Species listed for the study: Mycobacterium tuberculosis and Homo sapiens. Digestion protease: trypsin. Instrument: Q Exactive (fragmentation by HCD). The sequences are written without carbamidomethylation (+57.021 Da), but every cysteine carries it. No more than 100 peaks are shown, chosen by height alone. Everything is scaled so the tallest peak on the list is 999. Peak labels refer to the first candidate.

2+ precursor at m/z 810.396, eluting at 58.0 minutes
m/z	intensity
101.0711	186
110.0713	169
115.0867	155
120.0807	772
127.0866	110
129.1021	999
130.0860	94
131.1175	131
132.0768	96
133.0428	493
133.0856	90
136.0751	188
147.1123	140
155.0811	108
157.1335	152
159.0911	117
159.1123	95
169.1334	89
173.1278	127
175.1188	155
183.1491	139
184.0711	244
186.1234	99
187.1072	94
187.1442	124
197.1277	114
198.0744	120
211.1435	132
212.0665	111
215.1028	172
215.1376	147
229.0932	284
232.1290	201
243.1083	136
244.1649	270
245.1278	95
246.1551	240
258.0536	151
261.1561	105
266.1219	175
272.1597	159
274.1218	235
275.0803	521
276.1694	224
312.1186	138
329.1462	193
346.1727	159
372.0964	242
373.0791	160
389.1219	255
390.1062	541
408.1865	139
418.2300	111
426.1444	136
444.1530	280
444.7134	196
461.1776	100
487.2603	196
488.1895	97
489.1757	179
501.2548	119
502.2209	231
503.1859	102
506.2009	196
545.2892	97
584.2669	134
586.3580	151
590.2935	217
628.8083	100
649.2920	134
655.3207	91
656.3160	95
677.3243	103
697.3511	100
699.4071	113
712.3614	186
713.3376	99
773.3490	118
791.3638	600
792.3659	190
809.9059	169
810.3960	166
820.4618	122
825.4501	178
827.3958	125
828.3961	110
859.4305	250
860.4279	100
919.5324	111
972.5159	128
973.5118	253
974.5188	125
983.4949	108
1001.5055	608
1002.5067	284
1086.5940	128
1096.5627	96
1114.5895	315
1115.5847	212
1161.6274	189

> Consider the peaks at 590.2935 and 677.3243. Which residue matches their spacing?
The gap is 87.0308, which matches serine (S), residue mass 87.0320.

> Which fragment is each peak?
y2 at 232.1290, y3 at 346.1727, y4 at 506.2009, b6 at 590.2935, b7 at 677.3243, b9 at 791.3638, b10(2+) at 444.7134, b11 at 1001.5055, b11(2+) at 501.2548, b12 at 1114.5895, y2-NH3 at 215.1028, y3-NH3 at 329.1462, y4-H2O at 488.1895, y4-NH3 at 489.1757, b9-H2O at 773.3490, b11-H2O at 983.4949, b13-H2O(2+) at 628.8083, a2 at 115.0867, a11 at 973.5118, a12 at 1086.5940, parent(2+) at 810.3960, int CNN at 389.1219, imm F at 120.0807, imm C(cam) at 133.0428, b9+i at 792.3659, a11+i at 974.5188, b11+i at 1002.5067, b12+i at 1115.5847

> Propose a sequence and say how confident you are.
1. AAFKGDSGGPLLCNNV (99%)

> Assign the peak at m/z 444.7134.
m/z 444.7134 represents b10(2+), namely the first 10 residues (AAFKGDSGGP), charge 2+.

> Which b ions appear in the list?
b6, b7, b9, b10, b11 and b12.

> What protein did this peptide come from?
Cathepsin G (CTSG, P08311, Homo sapiens), residues 195 to 210.

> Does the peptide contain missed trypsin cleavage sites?
Missed after K4; count 1.